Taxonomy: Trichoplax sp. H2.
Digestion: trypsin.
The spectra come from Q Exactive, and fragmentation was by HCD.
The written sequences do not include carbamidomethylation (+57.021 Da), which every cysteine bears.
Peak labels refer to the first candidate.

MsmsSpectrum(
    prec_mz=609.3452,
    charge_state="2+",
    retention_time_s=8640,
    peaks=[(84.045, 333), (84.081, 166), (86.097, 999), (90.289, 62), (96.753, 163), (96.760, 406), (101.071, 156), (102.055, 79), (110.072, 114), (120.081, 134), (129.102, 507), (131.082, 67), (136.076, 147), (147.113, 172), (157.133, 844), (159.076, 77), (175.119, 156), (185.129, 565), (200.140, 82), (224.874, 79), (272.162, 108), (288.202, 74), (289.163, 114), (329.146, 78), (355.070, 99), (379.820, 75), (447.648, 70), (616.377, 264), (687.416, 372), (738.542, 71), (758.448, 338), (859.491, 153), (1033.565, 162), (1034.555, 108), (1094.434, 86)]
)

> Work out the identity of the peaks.
- 175.119: y1 +R
- 288.202: y2 +L
- 616.377: y5 +SLQ
- 687.416: y6 +A
- 758.448: y7 +A
- 859.491: y8 +T
- 1033.565: y10 +SS
- 185.129: b2 +AL
- 272.162: b3 +S
- 157.133: a2
- 131.082: AS-28 internal
- 159.076: AS internal
- 84.045: immonium Q-17
- 86.097: immonium L/I
- 101.071: immonium Q

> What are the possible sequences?
  ALSSTAASLQLR (0.99)

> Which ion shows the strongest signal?
For m/z 86.097, the assignment is immonium L/I: the immonium ion of leucine or isoleucine.

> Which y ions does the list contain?
y1, y2, y5, y6, y7, y8 and y10.

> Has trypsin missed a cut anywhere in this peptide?
It has none.

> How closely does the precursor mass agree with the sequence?
Error in ppm: -1.4 (calculated m/z 609.3461).